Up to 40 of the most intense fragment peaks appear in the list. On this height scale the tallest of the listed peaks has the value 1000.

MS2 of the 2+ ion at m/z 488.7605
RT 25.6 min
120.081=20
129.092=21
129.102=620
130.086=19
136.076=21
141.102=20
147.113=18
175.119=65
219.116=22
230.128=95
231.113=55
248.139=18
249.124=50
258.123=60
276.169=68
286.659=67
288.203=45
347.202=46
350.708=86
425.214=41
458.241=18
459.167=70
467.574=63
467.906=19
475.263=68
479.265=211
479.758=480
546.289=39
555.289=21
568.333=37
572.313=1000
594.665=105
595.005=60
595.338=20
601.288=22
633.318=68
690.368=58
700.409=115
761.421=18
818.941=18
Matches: {"Q(deam)FKPQATR": "90%", "QFKPQATR picked at isotope +1": "5%"}
The 1 Da shift has two readings: isotope or deamidation.
PTMs: deamidation on Q1
Elemental formula: C43H69N13O13
Calculated monoisotopic mass: 975.5138 Da
Intensity explained: 53%
Protein's organism: Homo sapiens
Neutral mass: 975.506 Da
Residues the ladder does not order: Q1-F2
Explained peaks (first sequence):
ion	m/z
Imm-F	120.081
y1	175.119
a2	249.124
y2	276.169
y5^2	286.659
y3	347.202
y6^2	350.708
y4-NH3	458.241
y4	475.263
parent-H2O^2	479.758
y5-NH3	555.289
y5	572.313
y6	700.409

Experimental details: The specimen is from Homo sapiens. The technique used to fragment the peptides was HCD.